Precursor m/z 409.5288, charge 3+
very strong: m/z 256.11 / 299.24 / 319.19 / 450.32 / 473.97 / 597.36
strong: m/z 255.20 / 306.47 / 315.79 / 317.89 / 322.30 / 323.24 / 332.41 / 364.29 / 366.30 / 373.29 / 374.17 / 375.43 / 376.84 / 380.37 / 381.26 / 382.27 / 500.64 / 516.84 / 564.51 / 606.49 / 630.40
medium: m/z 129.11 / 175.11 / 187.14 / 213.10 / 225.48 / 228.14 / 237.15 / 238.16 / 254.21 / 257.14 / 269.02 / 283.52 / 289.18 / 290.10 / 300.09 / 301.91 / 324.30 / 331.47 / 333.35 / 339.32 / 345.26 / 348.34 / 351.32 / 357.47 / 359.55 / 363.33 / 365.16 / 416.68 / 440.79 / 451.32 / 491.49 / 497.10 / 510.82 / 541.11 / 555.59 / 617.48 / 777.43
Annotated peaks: 450.32 [y4], 319.19 [y3], 299.24 [y5++], 597.36 [y5], 315.79 [b6++], 564.51 [y10++], 376.84 [y10+++], 630.40 [b6], 500.64 [y9++], 228.14 [b2], 777.43 [b7], 541.11 [b10++], 451.32 [y4 M+1]
Matches:
- VKSEGEFMGDK	99%
Modifications: none; Calculated monoisotopic mass: 1225.5649 Da; Error: -0.3 ppm; Explained intensity: 32%; Cleavages seen: 6 of 10; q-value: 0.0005; Order not shown by the fragments: S3-E6, G9-D10

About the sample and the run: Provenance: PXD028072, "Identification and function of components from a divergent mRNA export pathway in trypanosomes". Sample: Trypanosoma cruzi Dm28c. Experimental condition: strain: Dm28c; treatment: pull-down bait TceIF4AIII. The protein sample was treated with trypsin for digestion. Tandem mass spectra were obtained on LTQ Orbitrap XL ETD. Fragment m/z values are accurate only to about 0.5.